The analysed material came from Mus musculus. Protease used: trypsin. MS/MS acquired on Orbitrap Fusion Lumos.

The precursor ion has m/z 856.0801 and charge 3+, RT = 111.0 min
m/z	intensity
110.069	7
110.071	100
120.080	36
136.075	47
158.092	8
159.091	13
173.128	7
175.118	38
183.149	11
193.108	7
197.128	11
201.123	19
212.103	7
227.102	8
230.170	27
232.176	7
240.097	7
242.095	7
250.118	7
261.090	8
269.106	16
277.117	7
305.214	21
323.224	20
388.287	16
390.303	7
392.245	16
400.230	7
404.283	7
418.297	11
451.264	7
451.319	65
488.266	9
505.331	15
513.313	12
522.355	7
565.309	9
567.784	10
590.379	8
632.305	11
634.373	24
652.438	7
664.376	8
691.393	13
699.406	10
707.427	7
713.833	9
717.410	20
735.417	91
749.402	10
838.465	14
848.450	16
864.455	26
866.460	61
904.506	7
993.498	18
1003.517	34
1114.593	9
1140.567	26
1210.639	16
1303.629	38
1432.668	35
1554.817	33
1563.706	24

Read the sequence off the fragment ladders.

The uncharged mass of the precursor at m/z 856.0801 (3+) is 2565.218 Da.

The y ladder begins at 19.018 (water plus a proton) and is read from the C-terminus:
y1 175.118: +156.100 = R
y3 451.264: +276.146 = a gap consistent with L/I + Y
y4 565.309: +114.045 = N
y5 664.376: +99.067 = V
y7 864.455: +200.079 = a gap consistent with A + E
y8 993.498: +129.043 = E
y9 1140.567: +147.069 = F
y10 1303.629: +163.062 = Y
y11 1432.668: +129.039 = E
y12 1563.706: +131.038 = M
Beyond the last y ion, up to the whole peptide (MH+): 1002.52 = residues not identified by this step

b ions, from the N-terminus, starting at a proton (1.007):
b1 392.245: +391.238 = S with the terminal +304.21
b2 505.331: +113.086 = L/I
b3 634.373: +129.042 = E
b4 735.417: +101.044 = T
b5 866.460: +131.043 = M
b6 1003.517: +137.057 = H

Combined: (+304.21)-SLETMHMEYFE<200.079>VN<276.146>R. These steps give only the mass of each gap. L = Leu or Ile.

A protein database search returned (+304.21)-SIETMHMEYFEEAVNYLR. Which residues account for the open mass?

The gap of 200.079 is EA, calculated 200.080.
The gap of 276.146 is YL, calculated 276.147.
Total: 2565.220 Da calculated, 2565.218 Da from the precursor.

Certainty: 95%
Interpreted peaks: y1 at 175.118, y3 at 451.264, y4 at 565.309, y5 at 664.376, y7 at 864.455, y8 at 993.498, y9 at 1140.567, y10 at 1303.629, y11 at 1432.668, y12 at 1563.706, b1 at 392.245, b2 at 505.331, b3 at 634.373, b4 at 735.417, b5 at 866.460, b6 at 1003.517, b7²⁺ at 567.784, b8²⁺ at 632.305, b9²⁺ at 713.833, y1-NH3 at 158.092, b4-H2O at 717.410, b5-H2O at 848.450, a4 at 707.427, a5 at 838.465, int. ME at 261.090, int. MH at 269.106, int. FE at 277.117, immonium H at 110.071, immonium F at 120.080, immonium Y at 136.075, whole tag at 305.214